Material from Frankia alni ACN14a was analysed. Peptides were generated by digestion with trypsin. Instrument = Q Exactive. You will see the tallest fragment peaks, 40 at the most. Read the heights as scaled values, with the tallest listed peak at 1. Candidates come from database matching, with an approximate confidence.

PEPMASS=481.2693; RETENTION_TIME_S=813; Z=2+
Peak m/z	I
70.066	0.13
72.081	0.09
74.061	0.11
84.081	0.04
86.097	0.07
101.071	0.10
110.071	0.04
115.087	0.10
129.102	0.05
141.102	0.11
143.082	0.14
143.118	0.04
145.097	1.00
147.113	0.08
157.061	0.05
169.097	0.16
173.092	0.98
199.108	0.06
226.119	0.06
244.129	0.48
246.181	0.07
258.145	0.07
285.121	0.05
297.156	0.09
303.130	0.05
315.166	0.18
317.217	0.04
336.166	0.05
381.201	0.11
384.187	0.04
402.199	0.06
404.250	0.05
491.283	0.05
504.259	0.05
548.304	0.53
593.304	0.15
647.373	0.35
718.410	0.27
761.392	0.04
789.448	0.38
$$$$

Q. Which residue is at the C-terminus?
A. That is lysine (K).

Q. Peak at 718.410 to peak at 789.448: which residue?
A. The difference is 71.038, which corresponds to alanine (A), residue mass 71.037.

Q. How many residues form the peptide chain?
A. The peptide has 11 residues.

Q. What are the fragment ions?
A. 147.113 = y1 +K | 246.181 = y2 +V | 317.217 = y3 +A | 404.250 = y4 +S | 491.283 = y5 +S | 548.304 = y6 +G | 647.373 = y7 +V | 718.410 = y8 +A | 789.448 = y9 +A | 173.092 = b2 +TA | 244.129 = b3 +A | 315.166 = b4 +A | 129.102 = y1-H2O | 226.119 = b3-H2O | 297.156 = b4-H2O | 74.061 = a1 | 145.097 = a2 | 115.087 = int. AA-CO | 143.082 = int. AA | 258.145 = int. SAV | 303.130 = int. GSSA | 72.081 = imm V | 84.081 = imm K-NH3

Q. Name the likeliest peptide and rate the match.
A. TAAAVGSSAVK
Posterior probability: 99%

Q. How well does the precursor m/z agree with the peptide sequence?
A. Calculated m/z 481.2693 implies an error of 0.0 ppm.

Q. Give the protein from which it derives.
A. Polysaccharide chain length determinant N-terminal domain-containing protein (FRAAL6249, Q0RCF3), residues 207 to 217.